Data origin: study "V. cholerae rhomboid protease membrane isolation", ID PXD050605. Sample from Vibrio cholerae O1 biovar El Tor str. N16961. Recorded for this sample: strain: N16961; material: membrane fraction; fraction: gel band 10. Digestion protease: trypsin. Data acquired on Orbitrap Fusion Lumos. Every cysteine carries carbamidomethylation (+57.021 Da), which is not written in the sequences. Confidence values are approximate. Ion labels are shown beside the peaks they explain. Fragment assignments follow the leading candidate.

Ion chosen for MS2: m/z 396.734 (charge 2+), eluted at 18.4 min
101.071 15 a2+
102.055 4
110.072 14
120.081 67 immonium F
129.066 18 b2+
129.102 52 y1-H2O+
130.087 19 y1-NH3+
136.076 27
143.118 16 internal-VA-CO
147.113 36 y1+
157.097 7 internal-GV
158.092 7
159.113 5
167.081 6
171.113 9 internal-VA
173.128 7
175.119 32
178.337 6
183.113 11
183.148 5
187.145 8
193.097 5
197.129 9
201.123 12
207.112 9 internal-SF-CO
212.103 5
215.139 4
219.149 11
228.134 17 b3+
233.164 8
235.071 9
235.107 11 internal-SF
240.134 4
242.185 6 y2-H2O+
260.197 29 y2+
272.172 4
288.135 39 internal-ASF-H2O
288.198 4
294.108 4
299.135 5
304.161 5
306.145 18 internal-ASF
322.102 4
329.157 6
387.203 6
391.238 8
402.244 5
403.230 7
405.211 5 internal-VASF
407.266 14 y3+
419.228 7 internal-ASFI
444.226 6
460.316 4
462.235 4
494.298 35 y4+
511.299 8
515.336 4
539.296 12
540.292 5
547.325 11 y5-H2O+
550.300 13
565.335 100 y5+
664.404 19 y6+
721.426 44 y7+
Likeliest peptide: AGVASFIK
Confidence: 99%
Mods: none | Formula: C37H61N9O10 | Calculated mass: 791.4541 Da | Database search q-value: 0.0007 | Species: Vibrio cholerae | Residues whose order the peaks leave open: none
Likely co-fragmented peptide: DGRPIVFVER (3+, m/z 396.56): 175.119 (y1+), 304.161 (y2+), 329.157 (b3+), 403.230 (y3+), 539.296 (b5+), 550.300 (y4+)